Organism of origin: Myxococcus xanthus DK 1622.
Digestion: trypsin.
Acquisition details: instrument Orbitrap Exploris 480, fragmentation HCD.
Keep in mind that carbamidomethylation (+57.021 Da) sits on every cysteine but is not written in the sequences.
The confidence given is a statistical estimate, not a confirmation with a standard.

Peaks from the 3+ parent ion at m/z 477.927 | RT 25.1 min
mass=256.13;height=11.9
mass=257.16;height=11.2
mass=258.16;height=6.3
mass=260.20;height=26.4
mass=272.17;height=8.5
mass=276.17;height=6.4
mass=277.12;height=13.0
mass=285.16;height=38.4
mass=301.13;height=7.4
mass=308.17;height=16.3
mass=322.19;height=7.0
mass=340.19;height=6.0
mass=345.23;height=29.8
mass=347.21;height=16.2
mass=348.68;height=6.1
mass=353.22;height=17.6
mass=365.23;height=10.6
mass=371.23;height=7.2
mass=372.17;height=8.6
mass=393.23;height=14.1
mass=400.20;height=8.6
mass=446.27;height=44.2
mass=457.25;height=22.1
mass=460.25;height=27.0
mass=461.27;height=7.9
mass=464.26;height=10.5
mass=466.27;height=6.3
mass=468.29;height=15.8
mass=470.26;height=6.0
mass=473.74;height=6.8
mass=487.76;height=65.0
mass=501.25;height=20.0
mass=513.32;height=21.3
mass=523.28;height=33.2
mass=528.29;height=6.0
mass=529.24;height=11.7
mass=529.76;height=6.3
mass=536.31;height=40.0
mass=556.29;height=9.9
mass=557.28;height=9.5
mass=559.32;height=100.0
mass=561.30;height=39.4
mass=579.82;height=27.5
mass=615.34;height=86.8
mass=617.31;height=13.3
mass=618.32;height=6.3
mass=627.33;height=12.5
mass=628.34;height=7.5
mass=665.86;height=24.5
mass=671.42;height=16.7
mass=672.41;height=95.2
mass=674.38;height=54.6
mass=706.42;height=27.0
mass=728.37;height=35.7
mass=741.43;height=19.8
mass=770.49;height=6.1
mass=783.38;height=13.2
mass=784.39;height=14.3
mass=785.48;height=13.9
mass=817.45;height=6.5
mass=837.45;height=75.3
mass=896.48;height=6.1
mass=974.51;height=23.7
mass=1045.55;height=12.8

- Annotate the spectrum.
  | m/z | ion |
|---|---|
| 276.17 | y2 +TR |
| 347.21 | y3 +A |
| 446.27 | y4 +V |
| 561.30 | y5 +D |
| 674.38 | y6 +L |
| 837.45 | y7 +Y |
| 974.51 | y8 +H |
| 487.76 | y8++ |
| 1045.55 | y9 +A |
| 523.28 | y9++ |
| 579.82 | y10++ +L |
| 615.34 | y11++ +A |
| 665.86 | y12++ +T |
| 258.16 | y2-H2O |
| 256.13 | b3-H2O |
| 322.19 | int LAH |
| 393.23 | int ALAH |
| 529.24 | int HYLD |

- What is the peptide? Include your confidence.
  {"TTALAHYLDVATR": "firm, 99%"}
Probably mixed in: GNIIVDLGR, charge 2, m/z 478.78; its peaks: b3 285.16, y3 345.23, y4 460.25, y5 559.32, y6 672.41, y7 785.48